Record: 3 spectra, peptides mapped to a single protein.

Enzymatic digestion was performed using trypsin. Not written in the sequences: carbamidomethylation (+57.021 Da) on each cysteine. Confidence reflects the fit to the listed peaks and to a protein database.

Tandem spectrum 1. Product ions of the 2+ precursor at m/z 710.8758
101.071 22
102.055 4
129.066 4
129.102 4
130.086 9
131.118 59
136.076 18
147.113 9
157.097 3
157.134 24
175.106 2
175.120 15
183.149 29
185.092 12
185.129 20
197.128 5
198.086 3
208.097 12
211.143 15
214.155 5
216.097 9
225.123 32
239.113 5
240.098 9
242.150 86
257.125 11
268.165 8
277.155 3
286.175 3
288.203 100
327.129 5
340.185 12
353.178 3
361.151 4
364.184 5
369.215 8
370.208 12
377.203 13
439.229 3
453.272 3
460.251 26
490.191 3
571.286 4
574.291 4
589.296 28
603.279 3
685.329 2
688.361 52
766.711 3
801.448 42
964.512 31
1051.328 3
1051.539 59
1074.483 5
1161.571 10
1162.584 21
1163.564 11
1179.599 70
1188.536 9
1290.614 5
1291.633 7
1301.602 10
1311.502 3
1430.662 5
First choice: IQQSYLVEGDLR (confidence 99%)
Fragment ions: 101.07 is immonium Q | 102.06 is immonium E | 136.08 is immonium Y | 175.12 is y1 | 198.09 is int(QS-H2O) | 214.16 is a2 | 216.10 is int(QS) | 225.12 is b2-NH3 | 242.15 is b2 | 257.13 is int(QQ) | 277.16 is int(YL) | 288.20 is y2 | 353.18 is b3-NH3 | 364.18 is int(SYL) | 370.21 is b3 | 439.23 is b4-H2O | 460.25 is y4 | 571.29 is y5-H2O | 589.30 is y5 | 603.28 is b5-NH3 | 688.36 is y6 | 801.45 is y7 | 964.51 is y8 | 1051.54 is y9 | 1162.58 is y10-NH3 | 1179.60 is y10

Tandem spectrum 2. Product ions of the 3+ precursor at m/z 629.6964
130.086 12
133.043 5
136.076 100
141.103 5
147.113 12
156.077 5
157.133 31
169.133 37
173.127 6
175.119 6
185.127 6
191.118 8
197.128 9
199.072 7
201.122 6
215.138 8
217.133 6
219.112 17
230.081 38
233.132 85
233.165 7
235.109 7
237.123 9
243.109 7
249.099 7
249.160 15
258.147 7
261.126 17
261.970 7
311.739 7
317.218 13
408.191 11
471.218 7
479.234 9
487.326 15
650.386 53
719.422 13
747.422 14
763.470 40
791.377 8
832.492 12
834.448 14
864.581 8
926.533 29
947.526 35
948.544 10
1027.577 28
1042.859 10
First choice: KRVEYALTYIYGIGLK (confidence 99%)
Fragment ions: 130.09 is y1-NH3 | 136.08 is immonium Y | 147.11 is y1 | 317.22 is y3 | 487.33 is y5 | 650.39 is y6 | 763.47 is y7 | 926.53 is y8 | 1027.58 is y9

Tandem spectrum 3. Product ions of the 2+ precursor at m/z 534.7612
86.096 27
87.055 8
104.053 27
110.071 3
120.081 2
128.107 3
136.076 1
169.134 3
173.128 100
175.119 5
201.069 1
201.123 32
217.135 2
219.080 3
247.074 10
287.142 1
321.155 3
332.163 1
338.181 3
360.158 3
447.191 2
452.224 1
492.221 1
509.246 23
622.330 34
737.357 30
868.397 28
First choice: SLMDLGNYR (confidence 99%)
Fragment ions: 86.10 is immonium L/I | 87.06 is immonium N | 104.05 is immonium M | 136.08 is immonium Y | 173.13 is a2 | 175.12 is y1 | 201.12 is b2 | 219.08 is int(MD-CO) | 247.07 is int(MD) | 321.16 is y2-NH3 | 332.16 is b3 | 338.18 is y2 | 360.16 is int(LMD) | 447.19 is b4 | 452.22 is y3 | 492.22 is y4-NH3 | 509.25 is y4 | 622.33 is y5 | 737.36 is y6 | 868.40 is y7

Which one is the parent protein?
Small ribosomal subunit protein uS13 (rpsM, P56020, Helicobacter pylori).

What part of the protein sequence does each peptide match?
KRVEYALTYIYGIGLK (13-28), IQQSYLVEGDLR (60-71), SLMDLGNYR (80-88).

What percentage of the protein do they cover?
They account for 37 of the protein's 120 residues (31%).